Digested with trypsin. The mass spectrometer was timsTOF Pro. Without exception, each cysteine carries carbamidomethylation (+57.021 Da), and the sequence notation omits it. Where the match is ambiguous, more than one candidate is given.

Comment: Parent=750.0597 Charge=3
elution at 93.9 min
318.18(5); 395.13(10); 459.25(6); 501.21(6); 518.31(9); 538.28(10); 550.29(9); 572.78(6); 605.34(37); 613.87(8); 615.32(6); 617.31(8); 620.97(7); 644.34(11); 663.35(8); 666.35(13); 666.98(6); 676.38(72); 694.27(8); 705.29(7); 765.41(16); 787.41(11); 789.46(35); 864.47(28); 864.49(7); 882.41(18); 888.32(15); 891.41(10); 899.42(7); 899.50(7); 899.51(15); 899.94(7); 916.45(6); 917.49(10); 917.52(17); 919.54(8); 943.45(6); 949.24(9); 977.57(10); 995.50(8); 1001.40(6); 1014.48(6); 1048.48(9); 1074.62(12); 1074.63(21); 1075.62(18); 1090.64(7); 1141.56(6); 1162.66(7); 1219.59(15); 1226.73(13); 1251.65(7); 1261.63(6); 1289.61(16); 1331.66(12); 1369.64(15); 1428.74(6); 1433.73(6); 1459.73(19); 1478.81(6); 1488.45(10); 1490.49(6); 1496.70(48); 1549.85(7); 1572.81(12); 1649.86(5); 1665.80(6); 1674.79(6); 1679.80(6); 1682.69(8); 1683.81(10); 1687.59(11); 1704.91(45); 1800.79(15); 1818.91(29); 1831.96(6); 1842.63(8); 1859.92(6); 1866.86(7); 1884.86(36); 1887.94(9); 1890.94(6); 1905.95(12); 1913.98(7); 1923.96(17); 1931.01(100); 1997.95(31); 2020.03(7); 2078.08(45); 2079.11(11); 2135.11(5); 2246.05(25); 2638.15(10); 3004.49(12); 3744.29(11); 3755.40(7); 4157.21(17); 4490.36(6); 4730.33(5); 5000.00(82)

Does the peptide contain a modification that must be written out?
Nope.

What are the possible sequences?
GIFPEPEHDPVIQIASMVIR 90%

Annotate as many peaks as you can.
| m/z | ion |
|---|---|
| 518.31 | y4 |
| 605.34 | y5 +S |
| 676.38 | y6 +A |
| 789.46 | y7 +I |
| 917.52 | y8 +Q |
| 1226.73 | y11 +PVI |
| 613.87 | y11^2+ |
| 1478.81 | y13 +HD |
| 1704.91 | y15 +PE |
| 917.49 | y16^2+ +E |
| 1931.01 | y17 +P |
| 644.34 | y17^3+ |
| 2078.08 | y18 +F |
| 318.18 | b3 +GIF |
| 1331.66 | b12 |
| 1459.73 | b13 +Q |
| 1572.81 | b14 +I |
| 899.51 | y8-H2O |
| 1913.98 | y17-NH3 |